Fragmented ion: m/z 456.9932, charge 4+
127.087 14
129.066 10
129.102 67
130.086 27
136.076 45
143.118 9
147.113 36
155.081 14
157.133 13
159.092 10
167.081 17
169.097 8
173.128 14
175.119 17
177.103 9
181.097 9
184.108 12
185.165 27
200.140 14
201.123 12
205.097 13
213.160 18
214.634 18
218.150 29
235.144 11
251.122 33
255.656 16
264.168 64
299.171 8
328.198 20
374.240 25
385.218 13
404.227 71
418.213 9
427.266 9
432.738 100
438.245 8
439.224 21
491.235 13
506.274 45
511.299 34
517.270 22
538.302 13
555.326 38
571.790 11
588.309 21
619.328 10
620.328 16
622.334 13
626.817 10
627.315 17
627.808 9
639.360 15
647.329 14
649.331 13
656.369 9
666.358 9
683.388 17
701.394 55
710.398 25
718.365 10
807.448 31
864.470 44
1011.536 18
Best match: GAKQAVQMFGPAQHGVAK
Match confidence: very high, 99%
Calculated monoisotopic mass: 1823.9465 Da
Error: -1.5 ppm
Matched intensity: 61%
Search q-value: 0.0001
Neutral mass: 1823.944 Da
Order not fixed by the main ion series: G1-A2, K3-Q4, A5-V6, G15-V16
Peak assignments: {"y1 +K": 147.113, "y2 +A": 218.150, "y4 +GV": 374.240, "y5 +H": 511.299, "y6 +Q": 639.360, "y7 +A": 710.398, "y8 +P": 807.448, "y8++": 404.227, "y9 +G": 864.470, "y9++": 432.738, "y10 +F": 1011.536, "y10++": 506.274, "y11++ +M": 571.790, "b2 +GA": 129.066, "b4 +KQ": 385.218, "b6 +AV": 555.326, "b7 +Q": 683.388, "y1-H2O": 129.102, "y1-NH3": 130.086, "y2-H2O": 200.140, "y2-NH3": 201.123, "y6-NH3": 622.334, "y12-NH3++": 627.315, "b4-H2O++": 184.108, "b5-H2O": 438.245, "b6-NH3": 538.302, "b7-NH3": 666.358, "internal GP-CO": 127.087, "internal GP": 155.081, "internal PA": 169.097, "internal FG-CO": 177.103, "internal FG": 205.097, "internal QAV": 299.171, "internal AKQ": 328.198, "internal KQAV": 427.266, "internal PAQHG": 491.235}

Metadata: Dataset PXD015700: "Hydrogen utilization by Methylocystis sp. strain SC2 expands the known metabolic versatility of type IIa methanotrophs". Origin (species): Methylocystis hydrogenophila. Experimental condition: strain: SC2; material: cells. enzyme=trypsin. Data acquired on Q Exactive.